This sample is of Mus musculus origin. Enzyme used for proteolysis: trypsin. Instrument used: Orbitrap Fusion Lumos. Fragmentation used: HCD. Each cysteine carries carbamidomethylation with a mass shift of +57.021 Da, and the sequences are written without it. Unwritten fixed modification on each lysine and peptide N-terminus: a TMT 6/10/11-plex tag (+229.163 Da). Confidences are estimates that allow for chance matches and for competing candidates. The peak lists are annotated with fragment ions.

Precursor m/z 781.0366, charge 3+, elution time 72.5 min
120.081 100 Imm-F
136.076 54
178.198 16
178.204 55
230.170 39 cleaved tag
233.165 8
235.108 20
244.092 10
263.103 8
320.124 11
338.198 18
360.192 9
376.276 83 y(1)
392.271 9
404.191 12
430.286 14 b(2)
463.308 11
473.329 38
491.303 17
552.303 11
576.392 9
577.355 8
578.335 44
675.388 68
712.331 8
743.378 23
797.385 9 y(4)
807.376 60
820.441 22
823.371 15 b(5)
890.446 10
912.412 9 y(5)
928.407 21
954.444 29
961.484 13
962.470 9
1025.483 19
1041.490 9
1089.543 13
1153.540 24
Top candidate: TVM[Dioxidation]DDFAQFLDTCCK
How sure: 0.90
Mods: dioxidation on M3 | Calculated mass: 2340.0842 Da | Share of listed intensity explained: 28% | Bonds covered: 5 of 14 | Source protein: Albumin (Alb, P07724) | Position in protein: 570-584 | Species: Mus musculus